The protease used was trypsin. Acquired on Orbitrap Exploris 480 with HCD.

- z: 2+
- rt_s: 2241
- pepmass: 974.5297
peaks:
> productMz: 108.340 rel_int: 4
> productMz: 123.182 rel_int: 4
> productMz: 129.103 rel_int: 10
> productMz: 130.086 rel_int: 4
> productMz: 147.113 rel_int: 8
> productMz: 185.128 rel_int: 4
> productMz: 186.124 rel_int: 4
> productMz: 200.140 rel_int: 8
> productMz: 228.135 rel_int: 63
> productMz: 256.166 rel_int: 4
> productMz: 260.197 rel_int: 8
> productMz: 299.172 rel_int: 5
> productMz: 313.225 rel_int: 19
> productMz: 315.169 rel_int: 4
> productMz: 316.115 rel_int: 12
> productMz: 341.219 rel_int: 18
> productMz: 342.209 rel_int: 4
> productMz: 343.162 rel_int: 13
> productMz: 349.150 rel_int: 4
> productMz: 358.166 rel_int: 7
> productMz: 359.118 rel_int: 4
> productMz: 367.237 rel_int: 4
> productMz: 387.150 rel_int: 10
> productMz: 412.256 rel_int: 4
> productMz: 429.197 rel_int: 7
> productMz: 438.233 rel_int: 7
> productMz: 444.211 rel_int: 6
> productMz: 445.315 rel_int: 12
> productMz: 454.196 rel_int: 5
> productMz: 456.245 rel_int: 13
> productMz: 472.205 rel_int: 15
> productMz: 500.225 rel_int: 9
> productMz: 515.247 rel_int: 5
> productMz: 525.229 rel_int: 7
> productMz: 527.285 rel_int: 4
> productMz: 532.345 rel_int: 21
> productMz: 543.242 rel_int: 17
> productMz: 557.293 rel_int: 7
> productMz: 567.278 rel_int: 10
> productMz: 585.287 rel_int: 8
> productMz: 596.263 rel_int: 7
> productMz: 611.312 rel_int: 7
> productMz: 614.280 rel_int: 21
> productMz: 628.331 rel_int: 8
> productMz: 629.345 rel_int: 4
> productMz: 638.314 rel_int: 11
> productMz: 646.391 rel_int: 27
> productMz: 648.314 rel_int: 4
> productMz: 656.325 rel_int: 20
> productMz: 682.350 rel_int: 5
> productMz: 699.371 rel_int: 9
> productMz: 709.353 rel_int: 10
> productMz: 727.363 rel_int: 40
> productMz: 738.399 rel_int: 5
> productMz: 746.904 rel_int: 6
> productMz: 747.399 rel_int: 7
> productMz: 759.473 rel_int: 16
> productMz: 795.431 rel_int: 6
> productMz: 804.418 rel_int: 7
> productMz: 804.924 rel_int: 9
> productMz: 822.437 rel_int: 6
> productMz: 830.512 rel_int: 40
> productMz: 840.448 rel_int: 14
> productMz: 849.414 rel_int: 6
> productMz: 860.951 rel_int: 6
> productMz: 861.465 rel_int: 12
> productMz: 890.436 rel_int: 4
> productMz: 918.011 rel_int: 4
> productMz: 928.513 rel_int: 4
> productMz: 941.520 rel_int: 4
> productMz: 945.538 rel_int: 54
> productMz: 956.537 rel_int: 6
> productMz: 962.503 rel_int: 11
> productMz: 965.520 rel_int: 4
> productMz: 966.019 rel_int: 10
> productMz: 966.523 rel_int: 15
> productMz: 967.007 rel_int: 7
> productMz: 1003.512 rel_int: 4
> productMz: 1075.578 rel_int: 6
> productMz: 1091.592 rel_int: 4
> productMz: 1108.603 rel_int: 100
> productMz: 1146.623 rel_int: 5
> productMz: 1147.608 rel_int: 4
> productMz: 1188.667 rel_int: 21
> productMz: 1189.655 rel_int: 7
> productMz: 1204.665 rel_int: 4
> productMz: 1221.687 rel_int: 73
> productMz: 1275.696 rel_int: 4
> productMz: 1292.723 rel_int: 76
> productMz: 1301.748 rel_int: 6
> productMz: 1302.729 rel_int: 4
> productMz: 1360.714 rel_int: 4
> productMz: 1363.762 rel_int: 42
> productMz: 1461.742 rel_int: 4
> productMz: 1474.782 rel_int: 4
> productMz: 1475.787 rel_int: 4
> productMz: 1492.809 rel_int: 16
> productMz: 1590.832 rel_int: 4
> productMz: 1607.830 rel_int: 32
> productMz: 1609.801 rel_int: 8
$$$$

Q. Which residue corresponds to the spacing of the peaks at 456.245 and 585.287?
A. Taking the difference yields 129.042, in agreement with glutamate (E), residue mass 129.043.

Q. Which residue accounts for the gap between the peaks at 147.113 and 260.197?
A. gap=113.084; residue=leucine or isoleucine (L/I); residue mass=113.084

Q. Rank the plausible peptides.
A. GGLIDEAALYDALNSGKIK
Confidence in the match: 0.99
Also possible: none

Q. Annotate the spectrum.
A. y1-H2O at 129.103; y1-NH3 at 130.086; y1 at 147.113; int. AL at 185.128; int. GK at 186.124; a3 at 200.140; b3 at 228.135; int. AAL at 256.166; y2 at 260.197; int. ALN at 299.172; a4 at 313.225; int. LNS at 315.169; int. DEA at 316.115; b4 at 341.219; int. DEAA at 387.150; int. IDEA at 429.197; b5-H2O at 438.233; y4 at 445.315; b5 at 456.245; y5 at 532.345; a6 at 557.293; b6-H2O at 567.278; b6 at 585.287; a7 at 628.331; b7-H2O at 638.314; y6 at 646.391; b7 at 656.325; a8 at 699.371; b8-H2O at 709.353; b8 at 727.363; y14++ at 746.904; y14++ isotope at 747.399; y7 at 759.473; y15++ at 804.418; y15++ isotope at 804.924; b9-H2O at 822.437; y8 at 830.512; b9 at 840.448; y9-NH3 at 928.513; y9 at 945.538; precursor-H2O++ at 965.520; precursor-NH3++ at 966.019; precursor-NH3++ isotope at 966.523; b10 at 1003.512; y10 at 1108.603; y11-NH3 at 1204.665; y11 at 1221.687; y12-NH3 at 1275.696; y12 at 1292.723; y13 at 1363.762; y14-H2O at 1474.782; y14-NH3 at 1475.787; y14 at 1492.809; y15 at 1607.830

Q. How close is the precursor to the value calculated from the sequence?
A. Calculated m/z: 974.5229; error: +6.9 ppm.

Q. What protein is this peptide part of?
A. D-3-phosphoglycerate dehydrogenase (serA, Q6LWW6, Methanococcus maripaludis), residues 231 to 249.

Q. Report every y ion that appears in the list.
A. y1, y2, y4, y5, y6, y7, y8, y9, y10, y11, y12, y13, y14 and y15.

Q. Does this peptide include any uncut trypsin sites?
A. Uncut after K17; total 1.